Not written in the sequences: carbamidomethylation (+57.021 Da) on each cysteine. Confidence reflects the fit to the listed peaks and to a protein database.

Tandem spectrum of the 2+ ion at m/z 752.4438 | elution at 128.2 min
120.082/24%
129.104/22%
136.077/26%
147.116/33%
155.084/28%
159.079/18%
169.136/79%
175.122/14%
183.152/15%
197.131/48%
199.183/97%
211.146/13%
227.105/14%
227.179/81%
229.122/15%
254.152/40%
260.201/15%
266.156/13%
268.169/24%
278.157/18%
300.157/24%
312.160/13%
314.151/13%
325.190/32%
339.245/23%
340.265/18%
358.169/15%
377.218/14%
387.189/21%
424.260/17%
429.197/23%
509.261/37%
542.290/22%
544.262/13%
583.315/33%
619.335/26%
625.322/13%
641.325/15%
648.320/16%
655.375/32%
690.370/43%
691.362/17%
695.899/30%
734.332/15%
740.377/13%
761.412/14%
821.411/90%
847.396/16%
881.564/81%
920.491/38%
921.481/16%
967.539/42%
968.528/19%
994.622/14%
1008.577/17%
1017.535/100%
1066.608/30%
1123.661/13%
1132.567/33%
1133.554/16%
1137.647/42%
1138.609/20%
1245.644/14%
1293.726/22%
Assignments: 129.104 y1-18, 136.077 Imm-Y, 147.116 y1, 183.152 a2, 211.146 b2, 260.201 y2, 268.169 b3, 695.899 y13^2, 967.539 y8, 1066.608 y9, 1137.647 y10
Candidate sequences: {"LPGVAVSMLNVYLK": "95%"}
Chemical formula: C70H118N16O18S | Theoretical neutral mass: 1502.8531 Da | Error: +13.3 ppm | Bond coverage: 8 of 13 | Neutral mass: 1502.873 Da | Peptide ends: one end was not made by the enzyme | Residues the ladder does not order: S7-Y12

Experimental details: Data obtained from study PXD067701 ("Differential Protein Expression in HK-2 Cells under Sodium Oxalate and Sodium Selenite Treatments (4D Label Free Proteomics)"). The sample analysed here came from Homo sapiens. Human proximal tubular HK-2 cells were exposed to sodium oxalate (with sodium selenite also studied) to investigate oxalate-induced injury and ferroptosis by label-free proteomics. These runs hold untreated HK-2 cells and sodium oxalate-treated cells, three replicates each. Sample conditions: strain: HK-2; material: cells; treatment: sodium oxalate. The protein sample was treated with trypsin for digestion. The peptide ions were fragmented by HCD; the mass spectrometer was Q Exactive.